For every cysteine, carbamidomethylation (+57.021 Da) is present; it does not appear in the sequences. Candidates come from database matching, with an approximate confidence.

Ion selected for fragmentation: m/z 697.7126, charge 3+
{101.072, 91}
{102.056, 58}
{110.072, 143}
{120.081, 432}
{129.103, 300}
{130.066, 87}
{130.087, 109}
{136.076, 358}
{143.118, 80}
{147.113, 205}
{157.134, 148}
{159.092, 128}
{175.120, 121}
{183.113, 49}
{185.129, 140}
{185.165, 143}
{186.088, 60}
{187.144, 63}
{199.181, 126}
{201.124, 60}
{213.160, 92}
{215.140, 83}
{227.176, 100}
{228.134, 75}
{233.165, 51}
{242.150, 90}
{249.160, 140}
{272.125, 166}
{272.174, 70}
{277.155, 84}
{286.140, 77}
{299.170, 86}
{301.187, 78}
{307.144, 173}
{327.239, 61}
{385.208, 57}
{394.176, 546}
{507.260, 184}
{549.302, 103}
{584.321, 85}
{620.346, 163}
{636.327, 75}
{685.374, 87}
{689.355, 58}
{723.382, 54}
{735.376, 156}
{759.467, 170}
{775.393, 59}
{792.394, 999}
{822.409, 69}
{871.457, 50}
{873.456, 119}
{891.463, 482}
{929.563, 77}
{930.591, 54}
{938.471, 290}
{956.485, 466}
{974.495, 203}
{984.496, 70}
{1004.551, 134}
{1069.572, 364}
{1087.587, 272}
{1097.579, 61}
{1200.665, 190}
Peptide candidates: {"YLVAHTSTTLLVGDLISCK": "99%"}
Modified residues: only the fixed ones; Molecular formula: C93H155N23O29S; Theoretical neutral mass: 2090.1082 Da; Error: +3.7 ppm; Backbone bonds with an ion: 14 of 18; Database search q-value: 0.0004
Assignments: {"110.07": "immonium H", "129.10": "y1-H2O", "130.09": "y1-NH3", "136.08": "immonium Y", "147.11": "y1", "183.11": "internal-IS-H2O", "185.17": "internal-LV-CO", "187.14": "internal-TL-CO", "199.18": "internal-LL-CO", "201.12": "internal-IS", "213.16": "internal-LV", "215.14": "internal-TL", "227.18": "internal-LL", "249.16": "a2", "272.13": "internal-VGD", "277.16": "b2", "286.14": "internal-GDL", "307.14": "y2", "385.21": "internal-LVGD", "394.18": "y3", "507.26": "y4", "584.32": "b5", "620.35": "y5", "685.37": "b6", "735.38": "y6", "792.39": "y7", "873.46": "b8", "891.46": "y8", "956.49": "b9-H2O", "974.50": "b9", "1004.55": "y9", "1069.57": "b10-H2O", "1087.59": "b10", "1200.67": "b11"}

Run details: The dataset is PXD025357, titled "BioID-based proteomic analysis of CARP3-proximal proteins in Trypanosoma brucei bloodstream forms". Species of origin: Trypanosoma brucei. Recorded for this sample: material: cells; time: bloodstream form. The proteins were cleaved with trypsin. Acquisition instrument: Q Exactive. Charge deconvolution was applied to those fragments whose charge was readable.